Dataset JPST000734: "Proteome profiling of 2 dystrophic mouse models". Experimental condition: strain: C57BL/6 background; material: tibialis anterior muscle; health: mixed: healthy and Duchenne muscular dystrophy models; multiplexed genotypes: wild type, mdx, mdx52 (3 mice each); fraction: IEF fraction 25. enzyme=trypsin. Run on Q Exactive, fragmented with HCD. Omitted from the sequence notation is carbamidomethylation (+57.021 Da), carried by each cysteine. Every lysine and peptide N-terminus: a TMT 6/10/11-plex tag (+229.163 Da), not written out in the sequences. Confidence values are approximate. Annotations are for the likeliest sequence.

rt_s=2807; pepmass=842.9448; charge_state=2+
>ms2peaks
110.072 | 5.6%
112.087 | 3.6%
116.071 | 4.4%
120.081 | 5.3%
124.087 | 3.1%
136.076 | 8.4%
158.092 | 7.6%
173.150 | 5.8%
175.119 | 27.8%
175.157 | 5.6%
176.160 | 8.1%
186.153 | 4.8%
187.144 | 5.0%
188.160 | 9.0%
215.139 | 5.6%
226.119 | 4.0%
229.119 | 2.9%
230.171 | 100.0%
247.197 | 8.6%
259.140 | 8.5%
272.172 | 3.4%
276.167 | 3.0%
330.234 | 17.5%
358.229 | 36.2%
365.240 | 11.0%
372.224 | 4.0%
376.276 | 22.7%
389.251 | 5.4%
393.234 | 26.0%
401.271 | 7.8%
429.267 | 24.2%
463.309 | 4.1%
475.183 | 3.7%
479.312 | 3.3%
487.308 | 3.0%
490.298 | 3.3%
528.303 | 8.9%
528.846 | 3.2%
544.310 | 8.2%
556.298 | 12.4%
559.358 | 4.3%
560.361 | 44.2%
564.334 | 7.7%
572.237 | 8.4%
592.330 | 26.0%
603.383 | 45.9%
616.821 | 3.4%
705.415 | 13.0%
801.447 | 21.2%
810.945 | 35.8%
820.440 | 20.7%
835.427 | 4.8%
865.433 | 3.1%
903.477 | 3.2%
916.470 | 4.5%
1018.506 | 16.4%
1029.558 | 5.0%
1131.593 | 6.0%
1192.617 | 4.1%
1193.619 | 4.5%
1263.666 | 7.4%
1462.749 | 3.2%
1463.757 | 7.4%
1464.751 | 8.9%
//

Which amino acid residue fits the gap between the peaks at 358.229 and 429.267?
The distance between the peaks is 71.038, which fits the residue mass of alanine (A), 71.037.

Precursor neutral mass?
A neutral mass of 1683.875 Da follows from (m/z − 1.00728) × 2.

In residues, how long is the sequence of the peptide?
Residue count: 12.

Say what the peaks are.
175.12 -> y1 +R, 276.17 -> y2 +T, 389.25 -> y3 +L, 490.30 -> y4 +T, 603.38 -> y5 +L, 358.23 -> b1 +Q, 429.27 -> b2 +A, 592.33 -> b3 +Y, 705.42 -> b4 +L, 820.44 -> b5 +D, 158.09 -> y1-NH3, 259.14 -> y2-NH3, 372.22 -> y3-NH3, 801.45 -> y7-CH4SO, 916.47 -> y8-CH4SO, 1029.56 -> y9-CH4SO, 1192.62 -> y10-CH4SO, 1263.67 -> y11-CH4SO, 903.48 -> b6-CH4SO, 1018.51 -> b7-CH4SO, 1131.59 -> b8-CH4SO, 330.23 -> a1, 401.27 -> a2, 564.33 -> a3, 810.95 -> prec-CH4SO²⁺, 112.09 -> R-NH3 immonium, 136.08 -> Y immonium, 230.17 -> tag ion, 1193.62 -> y10-CH4SO M+1

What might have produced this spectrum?
QAYLDM[Oxidation]DLTLTR
Confidence: very high

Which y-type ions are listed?
y1, y2, y3, y4 and y5.